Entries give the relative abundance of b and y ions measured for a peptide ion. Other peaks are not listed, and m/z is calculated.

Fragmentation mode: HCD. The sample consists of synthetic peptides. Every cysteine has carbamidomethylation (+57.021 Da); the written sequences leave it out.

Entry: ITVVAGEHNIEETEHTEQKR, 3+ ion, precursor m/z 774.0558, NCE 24
175.119	13	y1
215.139	20	b2
216.140	3	y3²⁺
314.207	14	b3
399.714	7	y6²⁺
413.276	13	b4
431.272	3	y3
484.313	7	b5
541.334	3	b6
560.315	3	y4
579.281	4	y9²⁺
661.363	8	y5
757.366	8	y12²⁺
798.422	6	y6
807.436	3	b8
825.895	18	y13²⁺
830.402	4	b15²⁺
880.926	3	b16²⁺
890.416	11	y14²⁺
918.927	93	y15²⁺
945.447	6	b17²⁺
954.446	100	y16²⁺
1003.980	67	y17²⁺
1009.477	4	b18²⁺
1053.514	43	y18²⁺
1073.524	9	b19²⁺
1104.038	8	y19²⁺
1286.597	3	y10

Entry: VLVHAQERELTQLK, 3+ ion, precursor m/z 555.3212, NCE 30
147.113	17	y1
213.160	67	b2
260.197	11	y2
312.228	2	b3
388.255	2	y3
444.269	3	y7²⁺
449.287	3	b4
489.303	2	y4
508.790	1	y8²⁺
520.324	2	b5
531.788	2	b9²⁺
572.820	8	y9²⁺
602.387	1	y5
608.338	51	y10²⁺
638.854	6	b11²⁺
676.868	100	y11²⁺
702.883	10	b12²⁺
726.402	95	y12²⁺
731.430	2	y6
759.425	3	b13²⁺
782.944	15	y13²⁺
887.531	1	y7
1144.632	3	y9
1215.669	4	y10

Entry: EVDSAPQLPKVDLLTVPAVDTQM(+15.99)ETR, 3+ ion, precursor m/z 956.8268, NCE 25
175.119	2	y1
229.118	3	b2
276.167	2	y2
344.145	2	b3
405.209	1	y3
431.177	2	b4
502.214	10	b5
552.245	1	y4
582.272	73	y10²⁺
631.806	8	y11²⁺
640.330	1	b12²⁺
680.303	1	y5
696.872	4	b13²⁺
727.326	2	b7
753.414	3	b14²⁺
803.938	8	b15²⁺
840.410	7	b8
853.472	6	b16²⁺
896.378	9	y7
995.446	6	y8
1015.035	2	y18²⁺
1066.483	4	y9
1163.536	100	y10
1184.133	8	y21²⁺
1262.604	5	y11
1279.653	2	b12
1363.652	3	y12
1505.821	2	b14
1606.869	2	b15
1705.937	6	b16

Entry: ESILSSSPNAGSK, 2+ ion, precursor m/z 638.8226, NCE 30
147.113	3	y1
217.082	15	b2
234.145	2	y2
291.166	6	y3
330.166	23	b3
362.203	5	y4
443.250	4	b4
476.246	1	y5
530.282	1	b5
573.299	29	y6
574.301	4	y12²⁺
660.331	20	y7
747.363	43	y8
834.395	100	y9
947.479	55	y10
1060.563	5	y11

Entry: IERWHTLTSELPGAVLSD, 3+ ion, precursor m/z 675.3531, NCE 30
134.045	15	y1
221.077	80	y2
243.134	6	b2
334.161	13	y3
412.214	10	b6²⁺
468.756	7	b7²⁺
519.280	11	b8²⁺
627.317	95	b10²⁺
658.341	6	y7
683.859	100	b11²⁺
722.373	12	b5
732.386	12	b12²⁺
760.896	86	b13²⁺
796.415	93	b14²⁺
845.949	31	b15²⁺
936.505	10	b7
1124.585	7	b9
1253.627	18	b10
1366.711	42	b11

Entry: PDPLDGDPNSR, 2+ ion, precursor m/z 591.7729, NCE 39
175.119	9	y1
213.087	25	b2
262.151	2	y2
310.140	4	b3
376.194	1	y3
423.224	1	b4
473.247	100	y4
485.733	8	y9²⁺
588.274	2	y5
645.295	21	y6
760.322	31	y7
873.406	15	y8
970.459	15	y9
1085.486	2	y10

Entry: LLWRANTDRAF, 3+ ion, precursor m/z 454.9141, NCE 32
166.086	21	y1
227.175	3	b2
237.123	2	y2
393.224	9	y3
475.744	5	y8²⁺
508.251	2	y4
568.783	100	y9²⁺
609.299	2	y5
625.325	56	y10²⁺
723.342	2	y6
794.379	9	y7

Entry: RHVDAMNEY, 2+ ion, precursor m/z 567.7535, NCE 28
182.081	36	y1
254.635	4	b4²⁺
290.154	17	b5²⁺
294.167	10	b2
311.124	11	y2
355.674	10	b6²⁺
393.236	30	b3
412.695	80	b7²⁺
425.167	10	y3
477.217	89	b8²⁺
508.263	35	b4
556.207	4	y4
579.300	59	b5
627.244	1	y5
710.340	100	b6
742.271	1	y6
824.383	90	b7
841.340	1	y7
953.426	47	b8

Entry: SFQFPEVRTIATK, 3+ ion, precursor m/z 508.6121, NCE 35
147.113	71	y1
235.108	29	b2
319.198	8	y3
363.166	11	b3
394.753	13	y7²⁺
459.274	3	y8²⁺
496.253	5	b8²⁺
507.801	100	y9²⁺
581.335	63	y10²⁺
645.364	22	y11²⁺
917.541	5	y8
1014.594	44	y9

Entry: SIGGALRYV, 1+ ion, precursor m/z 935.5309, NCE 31
201.123	7	b2
281.150	18	y2
315.166	5	b4
386.203	43	b5
437.251	13	y3
499.287	15	b6
550.335	9	y4
655.389	100	b7
678.393	6	y6
735.415	11	y7
818.452	21	b8

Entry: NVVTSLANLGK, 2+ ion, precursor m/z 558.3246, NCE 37
147.113	17	y1
204.134	23	y2
214.119	100	b2
313.187	20	b3
317.218	24	y3
414.235	12	b4
431.261	31	y4
502.298	33	y5
615.382	14	y6
685.388	4	b7
702.414	30	y7
803.462	64	y8
902.531	54	y9

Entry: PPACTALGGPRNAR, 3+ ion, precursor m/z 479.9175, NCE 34
175.119	8	y1
195.113	2	b2
246.156	1	y2
266.150	1	b3
307.180	1	y5²⁺
335.691	1	y6²⁺
360.199	1	y3
364.202	2	y7²⁺
420.744	3	y8²⁺
426.181	1	b4
456.262	6	y9²⁺
506.786	15	y10²⁺
527.228	1	b5
539.777	1	b11²⁺
586.801	42	y11²⁺
598.265	3	b6
622.320	64	y12²⁺
632.317	1	b13²⁺
670.846	100	y13²⁺
727.396	1	y7